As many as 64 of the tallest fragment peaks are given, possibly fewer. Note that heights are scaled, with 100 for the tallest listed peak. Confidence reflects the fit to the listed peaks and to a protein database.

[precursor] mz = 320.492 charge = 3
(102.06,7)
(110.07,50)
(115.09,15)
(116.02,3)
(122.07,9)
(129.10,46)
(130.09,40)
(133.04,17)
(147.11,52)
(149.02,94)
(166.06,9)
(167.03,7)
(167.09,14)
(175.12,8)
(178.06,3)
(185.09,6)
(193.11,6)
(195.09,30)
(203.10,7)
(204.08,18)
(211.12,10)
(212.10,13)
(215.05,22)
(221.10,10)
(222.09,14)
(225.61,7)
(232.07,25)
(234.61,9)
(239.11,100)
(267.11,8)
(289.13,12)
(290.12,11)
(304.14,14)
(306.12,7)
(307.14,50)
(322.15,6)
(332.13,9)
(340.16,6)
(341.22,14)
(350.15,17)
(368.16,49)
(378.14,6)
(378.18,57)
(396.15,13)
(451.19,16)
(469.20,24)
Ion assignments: 147.11 -> y1 +K | 307.14 -> y2 +C(+57.02) | 378.18 -> y3 +A | 239.11 -> b2 +TH | 368.16 -> b3 +E | 469.20 -> b4 +T | 129.10 -> y1-18 | 130.09 -> y1-17 | 289.13 -> y2-18 | 290.12 -> y2-17 | 221.10 -> b2-18 | 350.15 -> b3-18 | 451.19 -> b4-18 | 211.12 -> a2 | 340.16 -> a3 | 204.08 -> AC(+57.02)-28 internal | 232.07 -> AC(+57.02) internal | 267.11 -> HE internal | 102.06 -> imm E | 110.07 -> imm H | 133.04 -> imm C(cam)
Potential peptides:
1. THETLAC(+57.02)K (confidence 99%)
Mods: carbamidomethylation on C7 | Formula: C39H66N12O14S | Explained intensity: 64% | Bond coverage: 6 of 7 | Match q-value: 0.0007 | Protein: Alpha-1B-glycoprotein (A1bg, Q9EPH1) | Position in protein: 239-246 | Residues the ladder does not order: T1-H2

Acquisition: Species sampled: Rattus norvegicus. Experimental condition: method: nanoLC-MS/MS, data-dependent acquisition, label-free. Proteolysis: trypsin.